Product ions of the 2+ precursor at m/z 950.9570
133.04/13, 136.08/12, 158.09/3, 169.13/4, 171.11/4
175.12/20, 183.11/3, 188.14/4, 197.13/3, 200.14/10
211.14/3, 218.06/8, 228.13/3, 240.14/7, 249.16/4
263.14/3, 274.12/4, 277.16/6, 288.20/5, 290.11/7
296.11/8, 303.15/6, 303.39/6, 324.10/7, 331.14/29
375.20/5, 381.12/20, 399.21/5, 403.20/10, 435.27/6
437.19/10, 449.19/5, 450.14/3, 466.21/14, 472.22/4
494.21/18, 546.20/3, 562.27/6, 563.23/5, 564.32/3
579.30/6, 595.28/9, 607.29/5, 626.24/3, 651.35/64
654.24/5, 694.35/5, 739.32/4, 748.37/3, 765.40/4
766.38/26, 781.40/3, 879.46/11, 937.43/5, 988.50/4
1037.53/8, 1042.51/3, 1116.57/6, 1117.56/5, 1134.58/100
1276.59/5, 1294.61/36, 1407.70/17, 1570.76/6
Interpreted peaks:
m/z 175.12: y1 +R
m/z 288.20: y2 +L
m/z 435.27: y3 +F
m/z 564.32: y4 +E
m/z 651.35: y5 +S
m/z 766.38: y6 +N(deam)
m/z 879.46: y7 +L
m/z 1037.53: y9 +SA
m/z 1134.58: y10 +P
m/z 1294.61: y11 +C(cam)
m/z 1407.70: y12 +L
m/z 1570.76: y13 +Y
m/z 171.11: b2 +IG
m/z 331.14: b3 +C(cam)
m/z 494.21: b4 +Y
m/z 607.29: b5 +L
m/z 158.09: y1-NH3
m/z 748.37: y6-H2O
m/z 1116.57: y10-H2O
m/z 1117.56: y10-NH3
m/z 303.15: a3
m/z 466.21: a4
m/z 579.30: a5
m/z 218.06: int(GC(cam))
m/z 249.16: int(YL-CO)
m/z 274.12: int(LC(cam))
m/z 277.16: int(YL)
m/z 296.11: int(C(cam)Y-CO)
m/z 324.10: int(C(cam)Y)
m/z 381.12: int(GC(cam)Y)
m/z 437.19: int(C(cam)YL)
m/z 133.04: C(cam) immonium
m/z 136.08: Y immonium
Proposed peptides: {"IGC(cam)YLC(cam)PSALN(deam)SEFLR": "99%"}
Modified residues: carbamidomethylation on C3, carbamidomethylation on C6 and deamidation on N11; Monoisotopic mass: 1899.8859 Da; Bond coverage: 13 of 15; Measured neutral mass: 1899.899 Da; Order taken from the database: I1-G2, S8-A9

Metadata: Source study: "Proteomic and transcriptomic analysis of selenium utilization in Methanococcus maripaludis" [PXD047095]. organism=Methanococcus maripaludis. Sample conditions: strain: JJ (DSM 2067); genome: CP026606; material: cells; medium: McSe medium. enzyme=trypsin. Fragmentation: HCD; instrument: Q Exactive.